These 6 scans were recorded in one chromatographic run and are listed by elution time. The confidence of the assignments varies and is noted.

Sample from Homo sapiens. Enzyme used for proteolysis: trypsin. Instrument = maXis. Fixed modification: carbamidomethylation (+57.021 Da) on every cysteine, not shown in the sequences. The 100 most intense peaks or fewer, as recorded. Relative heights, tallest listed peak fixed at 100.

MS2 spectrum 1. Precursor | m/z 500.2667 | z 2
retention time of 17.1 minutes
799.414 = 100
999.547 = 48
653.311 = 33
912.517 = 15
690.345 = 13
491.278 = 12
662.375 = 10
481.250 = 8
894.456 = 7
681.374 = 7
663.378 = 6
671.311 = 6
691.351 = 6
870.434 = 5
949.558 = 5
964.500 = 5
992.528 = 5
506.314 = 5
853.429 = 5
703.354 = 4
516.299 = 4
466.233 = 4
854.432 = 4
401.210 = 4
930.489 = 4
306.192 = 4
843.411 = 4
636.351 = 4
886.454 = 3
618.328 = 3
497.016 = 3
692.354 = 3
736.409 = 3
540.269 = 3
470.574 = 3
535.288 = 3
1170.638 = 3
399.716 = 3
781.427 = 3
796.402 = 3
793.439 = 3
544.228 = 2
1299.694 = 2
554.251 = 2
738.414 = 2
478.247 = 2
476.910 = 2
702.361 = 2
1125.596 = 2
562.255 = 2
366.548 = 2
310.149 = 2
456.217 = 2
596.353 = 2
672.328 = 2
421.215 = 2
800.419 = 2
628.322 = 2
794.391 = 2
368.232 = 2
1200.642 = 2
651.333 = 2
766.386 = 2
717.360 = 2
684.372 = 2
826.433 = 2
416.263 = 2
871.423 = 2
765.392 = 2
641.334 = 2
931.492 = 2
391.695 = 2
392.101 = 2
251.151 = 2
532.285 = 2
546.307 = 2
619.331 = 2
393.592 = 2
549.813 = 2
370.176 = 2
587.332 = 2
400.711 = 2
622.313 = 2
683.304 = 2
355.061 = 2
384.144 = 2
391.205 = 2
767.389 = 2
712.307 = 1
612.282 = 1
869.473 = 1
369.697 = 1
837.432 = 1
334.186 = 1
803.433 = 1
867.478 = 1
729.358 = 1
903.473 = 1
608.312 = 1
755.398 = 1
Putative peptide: SLHT(-h2o)LFGDK (50%); S(-h2o)LHTLFGDK (10%)
Observed mass: 998.519 Da
Assignments (first sequence):
int LHT(-h2o)	334.186
b7++	369.697
y7-H2O++	391.205
y7-NH3++	391.695
b4	421.215
y4	466.233
b5-H2O	516.299
b6	681.374
y7	799.414
y7 13C	800.419
b8	853.429
b8 13C	854.432

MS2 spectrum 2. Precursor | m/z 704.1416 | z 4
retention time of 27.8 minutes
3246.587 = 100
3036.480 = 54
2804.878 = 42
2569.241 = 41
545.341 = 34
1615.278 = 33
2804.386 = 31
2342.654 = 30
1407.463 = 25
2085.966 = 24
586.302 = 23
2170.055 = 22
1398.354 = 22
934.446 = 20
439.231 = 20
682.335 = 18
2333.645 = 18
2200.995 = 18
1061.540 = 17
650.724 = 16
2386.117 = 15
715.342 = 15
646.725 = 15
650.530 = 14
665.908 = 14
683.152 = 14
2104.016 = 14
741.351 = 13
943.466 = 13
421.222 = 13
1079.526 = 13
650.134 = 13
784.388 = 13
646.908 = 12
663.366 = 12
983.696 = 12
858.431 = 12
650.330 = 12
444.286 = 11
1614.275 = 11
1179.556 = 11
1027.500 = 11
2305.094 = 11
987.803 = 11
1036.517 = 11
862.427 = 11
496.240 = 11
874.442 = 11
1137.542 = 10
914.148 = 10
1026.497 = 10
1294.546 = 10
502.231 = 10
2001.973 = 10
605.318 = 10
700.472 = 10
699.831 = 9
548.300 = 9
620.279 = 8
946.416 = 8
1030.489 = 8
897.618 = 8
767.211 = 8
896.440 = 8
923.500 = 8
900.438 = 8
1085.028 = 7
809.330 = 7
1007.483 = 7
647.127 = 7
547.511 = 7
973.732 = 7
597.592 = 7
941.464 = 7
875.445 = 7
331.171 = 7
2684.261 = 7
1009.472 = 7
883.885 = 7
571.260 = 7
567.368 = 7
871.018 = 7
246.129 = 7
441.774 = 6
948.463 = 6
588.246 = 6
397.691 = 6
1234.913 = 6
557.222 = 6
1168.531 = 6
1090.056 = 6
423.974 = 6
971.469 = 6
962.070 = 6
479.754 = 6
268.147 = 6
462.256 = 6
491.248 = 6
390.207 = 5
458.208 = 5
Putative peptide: MEAPAQLLFLLLLWLPDTTREIVM (45%)
Observed mass: 2812.537 Da
Assignments:
y4	491.248
b7	741.351
y9	1061.540

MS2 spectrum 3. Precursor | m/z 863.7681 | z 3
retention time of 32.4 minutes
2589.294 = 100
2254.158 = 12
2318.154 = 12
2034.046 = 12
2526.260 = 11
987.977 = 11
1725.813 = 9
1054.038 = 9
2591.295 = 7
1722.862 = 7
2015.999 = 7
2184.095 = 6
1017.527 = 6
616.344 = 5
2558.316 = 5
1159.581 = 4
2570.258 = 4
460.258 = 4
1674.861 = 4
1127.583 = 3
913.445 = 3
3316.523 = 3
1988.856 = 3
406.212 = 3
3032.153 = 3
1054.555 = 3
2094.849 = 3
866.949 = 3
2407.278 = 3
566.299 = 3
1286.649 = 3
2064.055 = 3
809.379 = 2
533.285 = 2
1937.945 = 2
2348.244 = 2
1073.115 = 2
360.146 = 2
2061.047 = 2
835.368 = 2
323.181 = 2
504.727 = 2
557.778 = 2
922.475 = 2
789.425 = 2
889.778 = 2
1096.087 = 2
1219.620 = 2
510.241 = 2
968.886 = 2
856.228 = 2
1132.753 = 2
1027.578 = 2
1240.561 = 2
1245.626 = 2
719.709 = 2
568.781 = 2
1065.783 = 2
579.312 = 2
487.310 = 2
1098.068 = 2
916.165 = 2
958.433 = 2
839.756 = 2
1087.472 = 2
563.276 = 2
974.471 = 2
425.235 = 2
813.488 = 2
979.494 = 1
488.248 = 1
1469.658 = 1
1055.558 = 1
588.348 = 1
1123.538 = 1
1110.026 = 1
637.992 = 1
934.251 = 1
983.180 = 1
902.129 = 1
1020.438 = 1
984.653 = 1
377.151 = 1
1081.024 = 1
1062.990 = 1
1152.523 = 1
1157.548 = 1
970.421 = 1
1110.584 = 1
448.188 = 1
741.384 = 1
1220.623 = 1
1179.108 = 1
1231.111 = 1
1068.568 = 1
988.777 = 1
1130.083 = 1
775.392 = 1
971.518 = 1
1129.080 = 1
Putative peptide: not identified
Observed mass: 2588.282 Da

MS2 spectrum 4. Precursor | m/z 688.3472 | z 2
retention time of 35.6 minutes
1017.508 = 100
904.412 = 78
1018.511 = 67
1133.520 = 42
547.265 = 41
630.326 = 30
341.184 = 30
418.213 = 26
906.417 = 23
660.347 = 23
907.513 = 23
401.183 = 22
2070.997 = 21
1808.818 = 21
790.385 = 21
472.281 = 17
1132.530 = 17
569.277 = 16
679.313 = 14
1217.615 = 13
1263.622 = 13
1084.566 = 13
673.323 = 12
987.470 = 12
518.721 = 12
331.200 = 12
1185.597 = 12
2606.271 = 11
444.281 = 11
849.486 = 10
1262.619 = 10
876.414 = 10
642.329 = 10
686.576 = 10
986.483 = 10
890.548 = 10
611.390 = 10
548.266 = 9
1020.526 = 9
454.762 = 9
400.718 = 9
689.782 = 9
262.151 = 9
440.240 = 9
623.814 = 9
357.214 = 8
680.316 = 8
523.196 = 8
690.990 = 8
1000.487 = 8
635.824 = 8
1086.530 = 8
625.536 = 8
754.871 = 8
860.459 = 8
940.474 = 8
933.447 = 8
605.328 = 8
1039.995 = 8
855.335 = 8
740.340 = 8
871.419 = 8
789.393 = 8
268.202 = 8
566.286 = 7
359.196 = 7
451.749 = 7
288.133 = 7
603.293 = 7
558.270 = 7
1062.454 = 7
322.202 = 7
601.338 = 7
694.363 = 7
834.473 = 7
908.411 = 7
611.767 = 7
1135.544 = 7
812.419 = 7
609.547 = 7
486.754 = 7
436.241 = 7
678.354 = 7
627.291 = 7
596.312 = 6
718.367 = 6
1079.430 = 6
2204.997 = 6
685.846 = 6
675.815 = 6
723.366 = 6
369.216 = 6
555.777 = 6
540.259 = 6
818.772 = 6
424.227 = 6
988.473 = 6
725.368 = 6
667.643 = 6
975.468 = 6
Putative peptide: ASSIIDELFQD(-h2o)R (35%)
Observed mass: 1374.680 Da
Assignments:
a4	331.200
b4-H2O	341.184
b4	359.196
a5	444.281
b5	472.281
y4	547.265
y4 13C	548.266
y5-H2O	642.329
y5	660.347
y6	789.393
y7	904.412
y8-NH3	1000.487
y8	1017.508
y8 13C	1018.511
b10-H2O	1086.530
y10	1217.615

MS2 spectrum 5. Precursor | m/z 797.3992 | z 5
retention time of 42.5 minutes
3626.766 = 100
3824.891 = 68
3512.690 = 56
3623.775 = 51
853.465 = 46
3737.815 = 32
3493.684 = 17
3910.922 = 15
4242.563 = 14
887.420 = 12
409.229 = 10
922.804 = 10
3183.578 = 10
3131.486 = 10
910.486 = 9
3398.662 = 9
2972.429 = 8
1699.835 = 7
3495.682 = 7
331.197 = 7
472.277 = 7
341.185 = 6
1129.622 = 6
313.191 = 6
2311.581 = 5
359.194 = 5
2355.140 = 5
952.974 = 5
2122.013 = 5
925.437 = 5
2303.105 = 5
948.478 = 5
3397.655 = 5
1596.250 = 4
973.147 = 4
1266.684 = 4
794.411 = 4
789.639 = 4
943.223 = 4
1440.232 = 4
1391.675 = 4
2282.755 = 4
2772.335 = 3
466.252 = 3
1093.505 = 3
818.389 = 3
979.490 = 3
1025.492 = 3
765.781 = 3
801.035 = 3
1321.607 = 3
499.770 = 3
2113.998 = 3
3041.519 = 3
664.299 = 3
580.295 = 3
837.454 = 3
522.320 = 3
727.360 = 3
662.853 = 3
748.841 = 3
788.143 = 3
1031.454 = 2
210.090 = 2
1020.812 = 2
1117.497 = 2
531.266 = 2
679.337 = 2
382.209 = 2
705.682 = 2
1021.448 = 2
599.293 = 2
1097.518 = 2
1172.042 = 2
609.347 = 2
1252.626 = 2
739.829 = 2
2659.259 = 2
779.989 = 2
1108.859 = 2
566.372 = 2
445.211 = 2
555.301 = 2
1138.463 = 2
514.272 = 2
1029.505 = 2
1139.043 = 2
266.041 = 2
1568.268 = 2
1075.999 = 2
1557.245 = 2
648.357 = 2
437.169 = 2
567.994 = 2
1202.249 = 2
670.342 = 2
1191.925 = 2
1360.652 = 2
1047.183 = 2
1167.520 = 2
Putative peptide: no reliable match
Observed mass: 3981.960 Da

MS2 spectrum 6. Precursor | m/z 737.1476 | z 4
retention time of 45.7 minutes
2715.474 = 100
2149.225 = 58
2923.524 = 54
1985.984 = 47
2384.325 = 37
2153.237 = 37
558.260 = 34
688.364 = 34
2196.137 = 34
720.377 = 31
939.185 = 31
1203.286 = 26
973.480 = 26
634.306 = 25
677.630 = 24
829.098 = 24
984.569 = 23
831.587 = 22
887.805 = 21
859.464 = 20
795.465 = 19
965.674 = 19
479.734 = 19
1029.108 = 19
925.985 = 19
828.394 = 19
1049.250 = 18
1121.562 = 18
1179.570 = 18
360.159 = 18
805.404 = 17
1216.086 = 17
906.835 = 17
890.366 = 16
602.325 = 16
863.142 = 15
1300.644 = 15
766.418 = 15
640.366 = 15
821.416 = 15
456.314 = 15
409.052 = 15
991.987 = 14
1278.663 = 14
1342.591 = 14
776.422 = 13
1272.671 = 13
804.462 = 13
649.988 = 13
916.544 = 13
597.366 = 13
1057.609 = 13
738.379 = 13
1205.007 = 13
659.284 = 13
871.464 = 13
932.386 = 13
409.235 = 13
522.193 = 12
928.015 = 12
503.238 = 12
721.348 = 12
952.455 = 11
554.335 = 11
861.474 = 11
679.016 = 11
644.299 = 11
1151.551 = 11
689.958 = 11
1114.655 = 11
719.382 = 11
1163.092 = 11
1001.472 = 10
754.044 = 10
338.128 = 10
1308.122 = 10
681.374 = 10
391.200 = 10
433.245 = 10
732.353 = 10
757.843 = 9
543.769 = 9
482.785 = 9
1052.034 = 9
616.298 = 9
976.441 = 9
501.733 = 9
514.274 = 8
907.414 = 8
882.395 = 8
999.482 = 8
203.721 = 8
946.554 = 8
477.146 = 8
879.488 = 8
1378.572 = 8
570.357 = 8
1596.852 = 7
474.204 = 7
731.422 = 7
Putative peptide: no peptide assigned
Observed mass: 2944.561 Da